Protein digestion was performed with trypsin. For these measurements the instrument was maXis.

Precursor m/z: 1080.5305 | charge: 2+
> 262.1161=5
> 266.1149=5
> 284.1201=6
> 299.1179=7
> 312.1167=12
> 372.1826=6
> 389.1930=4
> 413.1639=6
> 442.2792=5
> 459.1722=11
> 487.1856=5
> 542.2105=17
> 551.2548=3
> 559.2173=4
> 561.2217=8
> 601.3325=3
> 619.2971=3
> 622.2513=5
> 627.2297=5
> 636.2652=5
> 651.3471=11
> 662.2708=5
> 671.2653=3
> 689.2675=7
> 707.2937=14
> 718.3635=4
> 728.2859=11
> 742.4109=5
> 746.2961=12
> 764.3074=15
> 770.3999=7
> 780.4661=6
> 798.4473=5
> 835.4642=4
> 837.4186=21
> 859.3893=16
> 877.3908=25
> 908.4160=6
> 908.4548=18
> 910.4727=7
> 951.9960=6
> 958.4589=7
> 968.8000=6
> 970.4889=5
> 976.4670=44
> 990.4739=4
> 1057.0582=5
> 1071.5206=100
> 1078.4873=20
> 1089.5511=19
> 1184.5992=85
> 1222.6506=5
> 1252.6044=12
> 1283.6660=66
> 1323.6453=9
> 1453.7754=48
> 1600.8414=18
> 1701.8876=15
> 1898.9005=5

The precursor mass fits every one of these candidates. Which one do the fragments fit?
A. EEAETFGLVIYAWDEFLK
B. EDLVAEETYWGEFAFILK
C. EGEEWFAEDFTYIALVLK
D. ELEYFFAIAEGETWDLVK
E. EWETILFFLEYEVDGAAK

A fits best.

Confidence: almost certain, 99%
Peak labels: b3-H2O (312.12) | b4 (459.17) | b5-H2O (542.21) | y5 (651.35) | b6-H2O (689.27) | b6 (707.29) | b7-H2O (746.30) | b7 (764.31) | y6 (837.42) | b8-H2O (859.39) | b8 (877.39) | y7 (908.45) | b9-H2O (958.46) | b9 (976.47) | y8 (1071.52) | b10 (1089.55) | y9 (1184.60) | b11 (1252.60) | y10 (1283.67) | b12 (1323.65) | y12 (1453.78) | y13 (1600.84) | y14 (1701.89)